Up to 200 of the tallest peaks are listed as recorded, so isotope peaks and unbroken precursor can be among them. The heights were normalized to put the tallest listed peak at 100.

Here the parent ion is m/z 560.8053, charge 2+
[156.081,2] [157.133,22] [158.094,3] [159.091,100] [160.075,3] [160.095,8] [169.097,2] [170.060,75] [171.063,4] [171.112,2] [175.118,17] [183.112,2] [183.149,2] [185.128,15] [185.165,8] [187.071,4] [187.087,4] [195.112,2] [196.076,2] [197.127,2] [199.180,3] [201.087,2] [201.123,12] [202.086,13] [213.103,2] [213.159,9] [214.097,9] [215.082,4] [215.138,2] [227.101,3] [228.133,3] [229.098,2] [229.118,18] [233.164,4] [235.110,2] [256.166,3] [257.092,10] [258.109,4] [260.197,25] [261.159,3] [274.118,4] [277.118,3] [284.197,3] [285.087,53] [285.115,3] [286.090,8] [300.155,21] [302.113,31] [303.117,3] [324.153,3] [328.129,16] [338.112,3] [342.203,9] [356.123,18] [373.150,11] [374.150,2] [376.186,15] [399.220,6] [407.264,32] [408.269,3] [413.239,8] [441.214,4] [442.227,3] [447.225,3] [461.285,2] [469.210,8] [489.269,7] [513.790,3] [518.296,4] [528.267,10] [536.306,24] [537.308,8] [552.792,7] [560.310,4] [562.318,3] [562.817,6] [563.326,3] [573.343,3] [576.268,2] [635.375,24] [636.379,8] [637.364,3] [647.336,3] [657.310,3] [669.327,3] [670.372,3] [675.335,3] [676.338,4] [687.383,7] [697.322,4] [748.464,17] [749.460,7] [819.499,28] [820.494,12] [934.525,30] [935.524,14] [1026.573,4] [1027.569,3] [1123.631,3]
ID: WDALVEFLK
Probability correct: 99%
Modifications: none | Formula: C55H81N11O14 | Precursor error: -0.4 ppm | Explained intensity: 48% | Bonds covered: 7 of 8 | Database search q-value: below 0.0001
Peak labels: 260.197: y2, 407.264: y3, 536.306: y4, 635.375: y5, 748.464: y6, 819.499: y7, 934.525: y8, 302.113: b2, 373.150: b3, 518.296: y4-H2O, 274.118: a2, 284.197: int ALV, 300.155: int DAL, 342.203: int LVE, 376.186: int VEF, 399.220: int DALV, 413.239: int ALVE, 489.269: int LVEF, 159.091: immonium W, 160.095: immonium W M+1, 303.117: b2 M+1, 374.150: b3 M+1, 408.269: y3 M+1, 537.308: y4 M+1, 636.379: y5 M+1, 749.460: y6 M+1, 935.524: y8 M+1

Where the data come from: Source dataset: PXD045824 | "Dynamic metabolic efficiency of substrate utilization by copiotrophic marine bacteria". The study covers Alteromonas macleodii and Ruegeria pomeroyi DSS-3. The sample: strain: DSS-3; material: cells; medium: acetate. Peptides were produced with trypsin as the protease. The instrument was Orbitrap Fusion.